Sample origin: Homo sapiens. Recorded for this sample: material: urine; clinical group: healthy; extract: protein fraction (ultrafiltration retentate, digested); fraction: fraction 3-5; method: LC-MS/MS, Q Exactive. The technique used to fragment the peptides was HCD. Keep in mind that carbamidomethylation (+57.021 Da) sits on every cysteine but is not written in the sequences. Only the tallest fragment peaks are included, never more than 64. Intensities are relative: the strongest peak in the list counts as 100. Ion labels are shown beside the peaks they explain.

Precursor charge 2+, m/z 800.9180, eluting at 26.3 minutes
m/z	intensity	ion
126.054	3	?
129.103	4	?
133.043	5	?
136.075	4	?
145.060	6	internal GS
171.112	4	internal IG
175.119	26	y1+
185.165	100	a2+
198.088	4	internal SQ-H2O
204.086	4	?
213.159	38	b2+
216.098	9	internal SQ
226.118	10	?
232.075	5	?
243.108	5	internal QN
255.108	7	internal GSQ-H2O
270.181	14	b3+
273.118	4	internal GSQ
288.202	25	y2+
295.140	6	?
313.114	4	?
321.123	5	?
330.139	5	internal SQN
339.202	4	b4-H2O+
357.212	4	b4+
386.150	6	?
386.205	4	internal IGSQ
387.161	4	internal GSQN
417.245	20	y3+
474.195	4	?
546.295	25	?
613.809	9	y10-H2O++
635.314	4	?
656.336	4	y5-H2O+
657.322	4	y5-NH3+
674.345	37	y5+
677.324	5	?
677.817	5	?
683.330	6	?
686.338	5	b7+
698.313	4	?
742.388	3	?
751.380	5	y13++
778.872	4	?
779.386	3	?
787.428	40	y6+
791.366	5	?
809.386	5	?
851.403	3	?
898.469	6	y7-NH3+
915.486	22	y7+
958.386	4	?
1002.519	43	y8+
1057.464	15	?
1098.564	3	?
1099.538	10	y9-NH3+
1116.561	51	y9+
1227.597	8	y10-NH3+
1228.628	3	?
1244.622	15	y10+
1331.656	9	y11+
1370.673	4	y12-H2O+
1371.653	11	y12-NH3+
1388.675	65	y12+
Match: VIGSQNSQLQEELR
Certainty: 99%
Not ruled out: none close
Elemental formula: C66H113N21O25
Monoisotopic mass: 1599.8216 Da
Precursor error: -0.1 ppm
Cleavages seen: 12 of 13
Source protein: Asialoglycoprotein receptor 1 (ASGR1, P07306)
Species: Homo sapiens
Precursor neutral mass: 1599.821 Da
Residues whose order the peaks leave open: Q10-E11